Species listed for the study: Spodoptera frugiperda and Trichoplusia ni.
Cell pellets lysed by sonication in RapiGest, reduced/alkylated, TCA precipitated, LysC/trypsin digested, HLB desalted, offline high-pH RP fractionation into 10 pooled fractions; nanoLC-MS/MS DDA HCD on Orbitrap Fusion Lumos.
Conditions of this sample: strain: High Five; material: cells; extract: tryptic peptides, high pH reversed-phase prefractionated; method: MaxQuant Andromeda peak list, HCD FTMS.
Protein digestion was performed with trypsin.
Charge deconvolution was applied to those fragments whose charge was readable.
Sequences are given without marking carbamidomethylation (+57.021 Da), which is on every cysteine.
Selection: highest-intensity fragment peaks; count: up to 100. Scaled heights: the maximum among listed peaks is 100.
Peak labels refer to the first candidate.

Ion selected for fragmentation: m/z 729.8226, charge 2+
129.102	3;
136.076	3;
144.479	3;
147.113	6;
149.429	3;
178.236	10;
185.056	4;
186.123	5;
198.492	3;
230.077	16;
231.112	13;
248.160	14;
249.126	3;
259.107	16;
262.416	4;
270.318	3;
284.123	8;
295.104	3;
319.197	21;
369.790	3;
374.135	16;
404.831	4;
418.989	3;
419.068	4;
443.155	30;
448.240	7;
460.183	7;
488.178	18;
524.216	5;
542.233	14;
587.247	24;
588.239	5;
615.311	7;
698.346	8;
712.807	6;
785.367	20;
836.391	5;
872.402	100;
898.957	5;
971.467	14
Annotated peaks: 147.113 is y1, 248.160 is y2, 319.197 is y3, 448.240 is y4, 785.367 is y7, 872.402 is y8, 971.467 is y9, 259.107 is b2, 374.135 is b3, 488.178 is b4, 587.247 is b5, 129.102 is y1-H2O, 231.112 is a2, 460.183 is a4, 230.077 is internal-DN, 136.076 is imm(Y)
Best match: (pyro)-QFDNVSSSYEATK (confidence 0.99)
Modified residues: cyclisation to pyroglutamate on the N-terminus | Chemical formula: C63H91N15O25 | Calculated mass: 1457.6311 Da | Precursor mass error: -0.3 ppm | Matched intensity: 67% | Cleavages seen: 9 of 12 | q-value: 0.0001 | From protein: Protein Spindly (LOC113495390, A0A7E5VNI9) | Location: 33-45 | Species: Trichoplusia ni | Residues whose order the peaks leave open: Q1-F2, S7-Y9